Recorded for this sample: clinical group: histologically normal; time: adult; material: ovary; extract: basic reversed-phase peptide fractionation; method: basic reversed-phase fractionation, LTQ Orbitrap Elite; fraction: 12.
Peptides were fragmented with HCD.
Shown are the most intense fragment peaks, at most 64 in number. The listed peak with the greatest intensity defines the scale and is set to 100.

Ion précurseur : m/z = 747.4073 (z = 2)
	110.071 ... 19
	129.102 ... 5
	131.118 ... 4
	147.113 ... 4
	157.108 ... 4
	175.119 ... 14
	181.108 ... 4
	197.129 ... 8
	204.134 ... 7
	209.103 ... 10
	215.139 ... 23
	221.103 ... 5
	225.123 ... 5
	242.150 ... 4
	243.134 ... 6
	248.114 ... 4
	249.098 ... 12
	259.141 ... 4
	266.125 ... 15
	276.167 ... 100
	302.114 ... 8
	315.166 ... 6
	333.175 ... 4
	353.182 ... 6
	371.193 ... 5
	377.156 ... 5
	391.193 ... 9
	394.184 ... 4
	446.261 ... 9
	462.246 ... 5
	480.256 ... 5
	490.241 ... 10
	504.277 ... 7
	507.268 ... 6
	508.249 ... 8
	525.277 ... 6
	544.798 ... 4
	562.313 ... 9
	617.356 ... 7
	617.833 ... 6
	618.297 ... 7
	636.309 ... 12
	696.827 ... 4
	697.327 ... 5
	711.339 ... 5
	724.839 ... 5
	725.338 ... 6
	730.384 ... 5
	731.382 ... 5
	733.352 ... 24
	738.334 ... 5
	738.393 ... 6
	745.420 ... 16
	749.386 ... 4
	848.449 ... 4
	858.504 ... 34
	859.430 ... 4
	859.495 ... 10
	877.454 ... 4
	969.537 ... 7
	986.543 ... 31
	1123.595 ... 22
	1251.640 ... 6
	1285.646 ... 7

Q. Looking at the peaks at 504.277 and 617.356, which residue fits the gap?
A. The separation is 113.079, consistent with leucine or isoleucine (L/I) at residue mass 113.084.

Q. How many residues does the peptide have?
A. Length: 12 residues.

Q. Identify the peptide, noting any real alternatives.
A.
1. EIQHQLQLLDTR: confident, 99%

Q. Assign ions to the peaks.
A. Imm-H = 110.071; y1-H2O = 157.108; y1 = 175.119; a2 = 215.139; b2-H2O = 225.123; IQ internal = 242.150; b2 = 243.134; y2-NH3 = 259.141; QH internal = 266.125; y2 = 276.167; b3-H2O = 353.182; b3 = 371.193; y3 = 391.193; QHQ internal = 394.184; a4 = 480.256; b4-H2O = 490.241; y4 = 504.277; IQHQ internal = 507.268; b4 = 508.249; y9 2+ = 562.313; y5 = 617.356; y10-NH3 2+ = 617.833; b5-H2O = 618.297; b5 = 636.309; b6-H2O = 731.382; y6 = 745.420; b6 = 749.386; y7 = 858.504; b7 = 877.454; y8-NH3 = 969.537

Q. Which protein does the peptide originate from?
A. EMILIN-1 (EMILIN1, Q9Y6C2), residues 239 to 250.

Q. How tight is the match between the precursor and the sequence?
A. The mass error is +0.2 ppm, as the calculated m/z is 747.4072.